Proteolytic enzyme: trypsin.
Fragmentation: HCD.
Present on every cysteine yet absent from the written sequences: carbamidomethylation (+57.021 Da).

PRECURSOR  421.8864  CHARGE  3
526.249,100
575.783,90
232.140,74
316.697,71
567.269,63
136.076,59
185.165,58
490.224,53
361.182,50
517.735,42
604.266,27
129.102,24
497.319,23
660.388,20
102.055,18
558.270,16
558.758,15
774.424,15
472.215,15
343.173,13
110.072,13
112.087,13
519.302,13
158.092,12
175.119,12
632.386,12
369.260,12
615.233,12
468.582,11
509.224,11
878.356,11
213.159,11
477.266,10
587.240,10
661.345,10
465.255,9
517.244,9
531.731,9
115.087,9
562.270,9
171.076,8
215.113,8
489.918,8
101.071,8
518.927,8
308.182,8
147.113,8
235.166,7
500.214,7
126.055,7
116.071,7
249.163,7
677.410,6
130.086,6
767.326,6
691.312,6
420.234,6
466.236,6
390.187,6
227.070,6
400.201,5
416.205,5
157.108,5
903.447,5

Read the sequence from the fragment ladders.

The precursor m/z of 421.8864 at charge 3+ translates to a neutral mass of 1262.637 Da.

With water plus a proton (19.018) as the starting point, the y ladder from the C-terminus reads:
y1 175.119: +156.101 = R
y2 232.140: +57.021 = G
y3 361.182: +129.042 = E
y4 490.224: +129.042 = E
y5 604.266: +114.042 = N
y6 767.326: +163.060 = Y
Mass difference, last y ion to MH+: 496.32 = a gap of unknown composition

b ions read from the N-terminal end; the starting point is a proton (1.007):
b2 213.159: +212.152 = possibly L/I + V
b3 369.260: +156.101 = R
b4 497.319: +128.059 = Q
b5 660.388: +163.069 = Y
b6 774.424: +114.036 = N

The steps fix [212.152]RQYNEEGR, where a mass stands for residues that they leave open.

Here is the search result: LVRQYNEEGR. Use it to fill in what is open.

The gap of 212.152 is LV, calculated 212.152.
The whole peptide comes to 1262.637 Da, against 1262.637 measured.

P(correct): 0.99
Annotated peaks: immonium Q at 101.071 | immonium E at 102.055 | immonium R-NH3 at 112.087 | immonium Y at 136.076 | y(1)-H2O at 157.108 | y(1)-NH3 at 158.092 | y(1) at 175.119 | a(2) at 185.165 | b(2) at 213.159 | y(2)-NH3 at 215.113 | y(2) at 232.140 | b(4)^2 at 249.163 | y(3)-H2O at 343.173 | y(3) at 361.182 | b(3) at 369.260 | y(4)-H2O at 472.215 | y(4) at 490.224 | b(4) at 497.319 | y(8)-H2O^2 at 517.244 | y(8)-NH3^2 at 517.735 | y(8)^2 at 526.249 | internal RQYN at 562.270 | y(9)-NH3^2 at 567.269 | y(9)^2 at 575.783 | y(5)-NH3 at 587.240 | y(5) at 604.266 | a(5) at 632.386 | b(5) at 660.388 | y(6) at 767.326 | b(6) at 774.424 | y(7)-NH3 at 878.356